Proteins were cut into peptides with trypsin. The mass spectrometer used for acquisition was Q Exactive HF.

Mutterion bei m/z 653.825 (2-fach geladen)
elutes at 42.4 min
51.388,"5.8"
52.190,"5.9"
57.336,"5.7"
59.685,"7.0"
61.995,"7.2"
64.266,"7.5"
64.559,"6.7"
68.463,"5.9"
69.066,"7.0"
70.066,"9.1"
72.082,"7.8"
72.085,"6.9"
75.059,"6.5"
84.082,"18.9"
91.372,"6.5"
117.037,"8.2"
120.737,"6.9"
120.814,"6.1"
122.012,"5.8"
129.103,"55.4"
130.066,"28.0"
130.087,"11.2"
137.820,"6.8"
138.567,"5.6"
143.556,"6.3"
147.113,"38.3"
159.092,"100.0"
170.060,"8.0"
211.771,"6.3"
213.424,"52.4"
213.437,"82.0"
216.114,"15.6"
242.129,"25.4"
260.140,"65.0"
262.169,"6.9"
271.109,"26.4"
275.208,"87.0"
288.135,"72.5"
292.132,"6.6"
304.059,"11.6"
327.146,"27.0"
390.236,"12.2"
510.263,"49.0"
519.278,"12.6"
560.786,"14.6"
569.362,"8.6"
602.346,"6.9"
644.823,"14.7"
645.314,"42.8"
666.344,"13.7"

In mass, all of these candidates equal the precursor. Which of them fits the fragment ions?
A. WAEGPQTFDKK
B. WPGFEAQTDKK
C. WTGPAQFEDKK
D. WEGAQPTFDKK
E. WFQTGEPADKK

C: WTGPAQFEDKK.

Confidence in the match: 99%
Peak identities:
| m/z | ion |
|---|---|
| 70.066 | immonium P |
| 84.082 | immonium K-NH3 |
| 129.103 | y1-H2O |
| 130.087 | y1-NH3 |
| 147.113 | y1 |
| 159.092 | immonium W |
| 260.140 | a2 |
| 275.208 | y2 |
| 288.135 | b2 |
| 327.146 | b3-H2O |
| 390.236 | y3 |
| 510.263 | y9(2+) |
| 519.278 | y4 |
| 560.786 | y10(2+) |
| 644.823 | p-H2O(2+) |
| 645.314 | p-NH3(2+) |
| 666.344 | y5 |